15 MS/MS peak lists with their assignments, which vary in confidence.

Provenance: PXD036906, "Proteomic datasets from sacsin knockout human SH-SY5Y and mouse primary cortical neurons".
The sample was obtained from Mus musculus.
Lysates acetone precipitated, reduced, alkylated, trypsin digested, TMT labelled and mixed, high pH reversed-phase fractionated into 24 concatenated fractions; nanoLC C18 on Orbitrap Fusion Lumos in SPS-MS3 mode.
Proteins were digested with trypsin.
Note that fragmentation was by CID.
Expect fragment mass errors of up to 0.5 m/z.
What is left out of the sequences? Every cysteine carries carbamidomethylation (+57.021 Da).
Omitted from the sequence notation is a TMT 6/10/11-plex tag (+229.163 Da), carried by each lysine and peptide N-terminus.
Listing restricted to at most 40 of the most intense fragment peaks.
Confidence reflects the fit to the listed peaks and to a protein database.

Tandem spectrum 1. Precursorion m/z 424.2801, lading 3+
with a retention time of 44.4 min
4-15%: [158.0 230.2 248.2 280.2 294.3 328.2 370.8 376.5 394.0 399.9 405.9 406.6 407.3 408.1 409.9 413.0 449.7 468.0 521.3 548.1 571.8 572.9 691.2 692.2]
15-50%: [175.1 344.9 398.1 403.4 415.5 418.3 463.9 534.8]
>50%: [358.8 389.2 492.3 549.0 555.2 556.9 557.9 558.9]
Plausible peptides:
1. KEPIGLR [0.99]
Calculated monoisotopic mass: 1269.8175 Da
What each peak is:
158.0: y1-NH3
175.1: y1
294.3: b1^2+
328.2: y3-NH3
344.9: y3
358.8: b2^2+
407.3: b3^2+
418.3: parent-H2O^3+
463.9: b4^2+
492.3: b5^2+
549.0: b6^2+
555.2: y5

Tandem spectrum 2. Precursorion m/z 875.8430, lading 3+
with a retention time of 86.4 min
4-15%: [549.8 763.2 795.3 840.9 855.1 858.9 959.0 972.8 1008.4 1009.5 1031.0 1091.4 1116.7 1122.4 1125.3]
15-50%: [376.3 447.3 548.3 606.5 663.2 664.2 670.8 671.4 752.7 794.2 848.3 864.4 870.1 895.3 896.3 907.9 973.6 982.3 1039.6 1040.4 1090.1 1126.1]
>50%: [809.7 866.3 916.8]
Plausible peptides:
1. SKPLTLLEYNLTMDTAK [0.99]
Calculated monoisotopic mass: 2624.5068 Da
What each peak is:
376.3: y1
447.3: y2
548.3: y3
549.8: b6^2+
606.5: b7^2+
663.2: y4
664.2: y4 isotope
671.4: b8^2+
752.7: b9^2+
794.2: y5
795.3: y5 isotope
809.7: b10^2+
866.3: b11^2+
895.3: y6
896.3: y6 isotope
916.8: b12^2+
982.3: b13^2+
1008.4: y7
1039.6: b14^2+
1090.1: b15^2+
1116.7: b16-H2O^2+
1122.4: y8
1126.1: b16^2+

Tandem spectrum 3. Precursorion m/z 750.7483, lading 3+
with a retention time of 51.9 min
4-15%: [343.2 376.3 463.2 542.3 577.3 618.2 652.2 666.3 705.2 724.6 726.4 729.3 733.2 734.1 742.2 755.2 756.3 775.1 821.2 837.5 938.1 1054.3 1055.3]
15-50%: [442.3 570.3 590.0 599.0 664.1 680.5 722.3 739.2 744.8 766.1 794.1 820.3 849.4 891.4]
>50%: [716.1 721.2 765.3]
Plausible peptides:
1. AVAFHPSGSLYAVGSNSK [0.99]
Calculated monoisotopic mass: 2249.2210 Da
What each peak is:
376.3: y1
463.2: y2
542.3: b9^2+
577.3: y3
599.0: b10^2+
618.2: b4
664.1: y4
680.5: b11^2+
716.1: b12^2+
721.2: y5
722.3: y5 isotope
744.8: parent-H2O^3+
755.2: b5
765.3: b13^2+
794.1: b14^2+
820.3: y6
821.2: y6 isotope
837.5: b15^2+
891.4: y7
938.1: b17^2+
1054.3: y8
1055.3: y8 isotope

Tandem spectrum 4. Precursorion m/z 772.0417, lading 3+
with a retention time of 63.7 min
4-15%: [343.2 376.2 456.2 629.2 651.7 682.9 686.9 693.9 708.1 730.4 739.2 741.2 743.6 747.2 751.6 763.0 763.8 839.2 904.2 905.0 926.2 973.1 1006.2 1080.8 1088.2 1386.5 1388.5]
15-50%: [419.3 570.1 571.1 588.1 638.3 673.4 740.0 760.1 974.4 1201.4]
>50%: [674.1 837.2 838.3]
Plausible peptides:
1. YDPDANTWTALPPMHEAR [0.90]
Calculated monoisotopic mass: 2313.1051 Da
What each peak is:
419.3: y7^2+
638.3: b9-H2O^2+
673.4: b10-H2O^2+
682.9: b10^2+
730.4: b11-H2O^2+
739.2: b11^2+
740.0: y6
837.2: y7
838.3: y7 isotope
904.2: y16^2+
1006.2: b7

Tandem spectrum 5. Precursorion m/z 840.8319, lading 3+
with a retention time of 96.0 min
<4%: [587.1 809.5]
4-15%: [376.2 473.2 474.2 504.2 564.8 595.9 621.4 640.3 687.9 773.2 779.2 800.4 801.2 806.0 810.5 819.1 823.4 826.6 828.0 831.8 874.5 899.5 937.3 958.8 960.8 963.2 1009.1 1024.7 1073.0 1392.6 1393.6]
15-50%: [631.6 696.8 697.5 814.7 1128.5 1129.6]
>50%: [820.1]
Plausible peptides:
1. APVSLANPAGTALPSVDLLQK [0.90]
Calculated monoisotopic mass: 2519.4729 Da
What each peak is:
376.2: y1
504.2: y2
564.8: y8^2+
595.9: b11-H2O^2+
621.4: y9^2+
631.6: b12-H2O^2+
640.3: b12^2+
687.9: b13-H2O^2+
696.8: b13^2+
820.1: y14^2+
1009.1: b19^2+
1073.0: b20^2+
1128.5: y8
1392.6: b13
1393.6: b13 isotope

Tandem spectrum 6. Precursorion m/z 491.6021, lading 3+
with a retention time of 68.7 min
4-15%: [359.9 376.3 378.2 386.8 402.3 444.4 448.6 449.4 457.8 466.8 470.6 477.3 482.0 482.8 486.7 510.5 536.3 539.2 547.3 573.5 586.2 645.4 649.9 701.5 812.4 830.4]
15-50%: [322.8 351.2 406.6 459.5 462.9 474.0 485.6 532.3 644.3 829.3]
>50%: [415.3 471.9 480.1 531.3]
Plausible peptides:
1. LENDQIENLR [0.99]
Calculated monoisotopic mass: 1471.7834 Da
What each peak is:
322.8: y5^2+
386.8: y6^2+
402.3: y3
415.3: b5^2+
462.9: b6-H2O^2+
471.9: b6^2+
485.6: parent-H2O^3+
531.3: y4
532.3: y4 isotope
536.3: b7^2+
586.2: b3
644.3: y5
645.4: y5 isotope
649.9: b9^2+
701.5: b4
812.4: b5-NH3
829.3: b5
830.4: b5 isotope

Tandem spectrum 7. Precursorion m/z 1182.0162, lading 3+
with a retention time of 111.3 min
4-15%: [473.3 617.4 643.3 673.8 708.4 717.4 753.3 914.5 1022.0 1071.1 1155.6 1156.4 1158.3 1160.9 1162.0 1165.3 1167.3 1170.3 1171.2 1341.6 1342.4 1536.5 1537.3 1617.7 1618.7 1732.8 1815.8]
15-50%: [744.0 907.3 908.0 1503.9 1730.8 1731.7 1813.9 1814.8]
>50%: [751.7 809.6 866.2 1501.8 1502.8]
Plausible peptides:
1. FGPSQTPAAFLSALLPSQPPPVAVNALGLPK [0.60]
What each peak is:
473.3: y2
617.4: b10^2+
643.3: y4
673.8: b11^2+
717.4: b12^2+
751.7: y13^2+
809.6: b14^2+ or y6-H2O
866.2: b15^2+
908.0: y16^2+
914.5: b16^2+
1022.0: b18^2+
1071.1: b19^2+
1156.4: y21^2+
1167.3: b21^2+
1501.8: y13
1502.8: y13 isotope
1536.5: b29^2+
1617.7: b14
1618.7: b14 isotope
1730.8: b15
1731.7: b15 isotope
1813.9: y16
1814.8: y16 isotope

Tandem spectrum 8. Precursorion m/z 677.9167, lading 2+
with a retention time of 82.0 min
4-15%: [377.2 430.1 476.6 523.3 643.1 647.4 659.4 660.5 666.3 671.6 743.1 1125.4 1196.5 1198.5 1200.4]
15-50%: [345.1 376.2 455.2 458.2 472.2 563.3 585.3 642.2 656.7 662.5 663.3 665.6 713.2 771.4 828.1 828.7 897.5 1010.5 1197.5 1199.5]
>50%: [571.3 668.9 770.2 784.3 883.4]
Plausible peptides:
1. DLLAQLPSLR [0.99]
Calculated monoisotopic mass: 1353.8183 Da
What each peak is:
345.1: b1
430.1: a2
455.2: y4-NH3
458.2: b2
472.2: y4
571.3: b3
585.3: y5
642.2: b4
643.1: b4 isotope
668.9: parent-H2O^2+
770.2: b5
771.4: b5 isotope
784.3: y7
883.4: b6
897.5: y8
1010.5: y9

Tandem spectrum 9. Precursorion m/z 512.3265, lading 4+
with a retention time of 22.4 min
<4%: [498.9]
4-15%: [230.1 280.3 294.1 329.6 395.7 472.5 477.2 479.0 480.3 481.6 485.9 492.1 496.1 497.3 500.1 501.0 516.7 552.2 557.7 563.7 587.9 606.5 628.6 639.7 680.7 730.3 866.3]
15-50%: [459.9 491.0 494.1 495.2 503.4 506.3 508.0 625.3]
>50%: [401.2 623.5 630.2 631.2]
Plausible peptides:
1. KVDAAANQGKK [0.99]
Calculated monoisotopic mass: 2045.2768 Da
What each peak is:
401.2: b3^2+
459.9: y4^2+
472.5: b5^2+
587.9: y7^2+
623.5: y8^2+
730.3: y10^2+

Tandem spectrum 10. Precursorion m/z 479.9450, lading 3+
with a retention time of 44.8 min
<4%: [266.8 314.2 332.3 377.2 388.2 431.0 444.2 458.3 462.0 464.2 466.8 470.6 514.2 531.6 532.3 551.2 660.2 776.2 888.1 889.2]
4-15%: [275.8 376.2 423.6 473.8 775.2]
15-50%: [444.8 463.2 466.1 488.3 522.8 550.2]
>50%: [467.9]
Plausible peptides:
1. ETSLDISSK [0.99]
Calculated monoisotopic mass: 1436.8128 Da
What each peak is:
275.8: y3^2+
332.3: y4^2+
376.2: y1
377.2: y1 isotope
444.8: b6^2+
463.2: y2
464.2: y2 isotope
473.8: parent-H2O^3+
488.3: b7^2+
522.8: b8-H2O^2+
550.2: y3
551.2: y3 isotope
660.2: b4
775.2: b5
776.2: b5 isotope

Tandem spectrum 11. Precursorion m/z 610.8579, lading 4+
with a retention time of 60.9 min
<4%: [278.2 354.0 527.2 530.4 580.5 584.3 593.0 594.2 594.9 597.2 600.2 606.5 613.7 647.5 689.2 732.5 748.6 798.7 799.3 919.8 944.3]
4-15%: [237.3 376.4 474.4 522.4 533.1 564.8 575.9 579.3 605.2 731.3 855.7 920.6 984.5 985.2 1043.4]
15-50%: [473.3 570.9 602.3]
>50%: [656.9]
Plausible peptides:
1. KKDEGSYTLEEPK [0.99]
Calculated monoisotopic mass: 2439.4032 Da
What each peak is:
237.3: y2^2+
376.4: y1
473.3: y2 or y6^2+
570.9: b9^3+
584.3: y3-H2O
602.3: y3
606.5: parent-H2O^4+
656.9: b11^3+
731.3: y4
732.5: y4 isotope
855.7: b9^2+
984.5: b11^2+

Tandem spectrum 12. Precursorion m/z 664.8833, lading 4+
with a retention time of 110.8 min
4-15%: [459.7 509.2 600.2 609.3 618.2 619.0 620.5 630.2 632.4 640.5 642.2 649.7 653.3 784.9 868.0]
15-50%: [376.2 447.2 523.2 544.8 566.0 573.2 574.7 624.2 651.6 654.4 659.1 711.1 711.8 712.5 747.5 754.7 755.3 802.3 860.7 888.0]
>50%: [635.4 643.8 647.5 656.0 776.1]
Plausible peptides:
1. VNFDNVGLGYLSLLQVATFK [0.90]
Calculated monoisotopic mass: 2655.5042 Da
What each peak is:
376.2: y1
523.2: y2
573.2: b3-NH3 or b9^2+
624.2: y3
784.9: y12^2+
802.3: b5-NH3 or b13-H2O^2+
868.0: b14^2+

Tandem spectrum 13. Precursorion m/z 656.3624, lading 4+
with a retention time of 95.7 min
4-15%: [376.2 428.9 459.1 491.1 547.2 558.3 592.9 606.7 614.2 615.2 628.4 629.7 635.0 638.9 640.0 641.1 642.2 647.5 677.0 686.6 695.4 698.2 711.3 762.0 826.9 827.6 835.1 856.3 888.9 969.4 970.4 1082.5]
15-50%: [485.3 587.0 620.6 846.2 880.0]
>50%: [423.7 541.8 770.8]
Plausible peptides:
1. IEELAAILPAEQPTAPEEDK [0.99]
Calculated monoisotopic mass: 2621.4206 Da
What each peak is:
376.2: y1
423.7: y5^2+
459.1: y6^2+
485.3: b7^2+
491.1: y2
541.8: b8^2+
558.3: y8^2+
686.6: y10^2+
762.0: y12-H2O^2+
770.8: y12^2+
846.2: y5
856.3: b6
880.0: b15-H2O^2+
888.9: b15^2+
969.4: b7
970.4: b7 isotope
1082.5: b8

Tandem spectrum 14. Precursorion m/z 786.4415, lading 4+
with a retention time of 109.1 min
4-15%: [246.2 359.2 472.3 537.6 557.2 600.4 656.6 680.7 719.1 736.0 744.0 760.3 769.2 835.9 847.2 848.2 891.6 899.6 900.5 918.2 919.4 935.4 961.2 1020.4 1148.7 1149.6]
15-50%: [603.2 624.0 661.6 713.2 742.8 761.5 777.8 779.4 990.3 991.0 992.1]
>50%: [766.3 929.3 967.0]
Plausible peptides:
1. AAQLHLPLMPLAALQALGDAASCQLLAR [0.99]
Calculated monoisotopic mass: 3141.7358 Da
What each peak is:
246.2: y2
359.2: y3
537.6: b8^2+
600.4: y5
603.2: b9^2+
760.3: y6
779.4: b13^2+
835.9: b14^2+
847.2: y7
848.2: y7 isotope
899.6: b15^2+
918.2: y8
935.4: b16^2+
961.2: y19-H2O^2+
992.1: b17^2+
1020.4: b18^2+
1148.7: b21^2+

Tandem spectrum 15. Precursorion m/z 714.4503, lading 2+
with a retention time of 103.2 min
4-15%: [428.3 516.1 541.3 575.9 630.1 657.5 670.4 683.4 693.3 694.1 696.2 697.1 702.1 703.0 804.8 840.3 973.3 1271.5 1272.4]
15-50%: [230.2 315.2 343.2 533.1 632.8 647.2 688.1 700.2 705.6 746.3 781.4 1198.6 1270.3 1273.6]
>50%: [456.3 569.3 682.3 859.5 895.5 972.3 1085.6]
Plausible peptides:
1. LLILVNPFGGR [0.99]
Calculated monoisotopic mass: 1426.8863 Da
What each peak is:
315.2: a1
343.2: b1
428.3: a2
456.3: b2
516.1: y5-NH3
533.1: y5
541.3: a3
569.3: b3
630.1: y6-NH3
647.2: y6
682.3: b4
683.4: b4 isotope
705.6: parent-H2O^2+
746.3: y7
781.4: b5
859.5: y8
895.5: b6
972.3: y9
973.3: y9 isotope
1085.6: y10